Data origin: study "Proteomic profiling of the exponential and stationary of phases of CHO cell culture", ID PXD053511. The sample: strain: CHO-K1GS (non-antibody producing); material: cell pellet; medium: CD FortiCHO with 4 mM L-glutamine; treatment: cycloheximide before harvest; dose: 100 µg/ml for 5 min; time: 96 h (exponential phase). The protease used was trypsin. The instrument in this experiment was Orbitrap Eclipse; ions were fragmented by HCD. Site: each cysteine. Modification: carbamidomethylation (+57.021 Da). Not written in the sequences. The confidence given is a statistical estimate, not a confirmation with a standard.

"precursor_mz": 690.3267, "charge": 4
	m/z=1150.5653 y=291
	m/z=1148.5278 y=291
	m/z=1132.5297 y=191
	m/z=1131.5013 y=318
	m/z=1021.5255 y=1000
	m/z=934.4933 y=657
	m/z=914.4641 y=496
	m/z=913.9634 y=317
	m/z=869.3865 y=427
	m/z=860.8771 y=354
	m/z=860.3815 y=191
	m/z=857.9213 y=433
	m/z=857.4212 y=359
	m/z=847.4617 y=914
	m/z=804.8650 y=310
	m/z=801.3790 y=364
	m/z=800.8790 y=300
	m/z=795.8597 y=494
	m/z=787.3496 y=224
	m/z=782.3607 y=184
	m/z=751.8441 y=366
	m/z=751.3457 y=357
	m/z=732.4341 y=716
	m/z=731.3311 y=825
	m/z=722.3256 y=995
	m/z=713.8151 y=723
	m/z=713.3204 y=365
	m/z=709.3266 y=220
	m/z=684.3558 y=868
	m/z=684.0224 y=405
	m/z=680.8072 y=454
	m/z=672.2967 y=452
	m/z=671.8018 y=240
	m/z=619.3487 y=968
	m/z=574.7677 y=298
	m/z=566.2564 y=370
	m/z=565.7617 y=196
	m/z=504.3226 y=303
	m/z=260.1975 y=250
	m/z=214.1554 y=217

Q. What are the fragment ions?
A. 260.1975 = y2 | 504.3226 = y4 | 619.3487 = y5 | 732.4341 = y6 | 847.4617 = y7 | 934.4933 = y8 | 1021.5255 = y9 | 1150.5653 = y10 | 1148.5278 = b9 | 574.7677 = b9(2+) | 680.8072 = b11(2+) | 731.3311 = b12(2+) | 804.8650 = b13(2+) | 869.3865 = b14(2+) | 1131.5013 = b9-NH3 | 565.7617 = b9-H2O(2+) | 566.2564 = b9-NH3(2+) | 671.8018 = b11-H2O(2+) | 672.2967 = b11-NH3(2+) | 722.3256 = b12-H2O(2+) | 795.8597 = b13-H2O(2+) | 860.3815 = b14-H2O(2+) | 860.8771 = b14-NH3(2+)

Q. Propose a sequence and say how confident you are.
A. QFEHLNHQNPDTFESSDLDMLIK, secure

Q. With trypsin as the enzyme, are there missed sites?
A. No.

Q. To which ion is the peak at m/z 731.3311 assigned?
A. Ion b12(2+) is the peak at m/z 731.3311: the first 12 residues (QFEHLNHQNPDT), charge 2+.

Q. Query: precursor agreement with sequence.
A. The mass error is +2.6 ppm, as the calculated m/z is 690.3249.

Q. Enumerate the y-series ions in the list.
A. y2, y4, y5, y6, y7, y8, y9 and y10.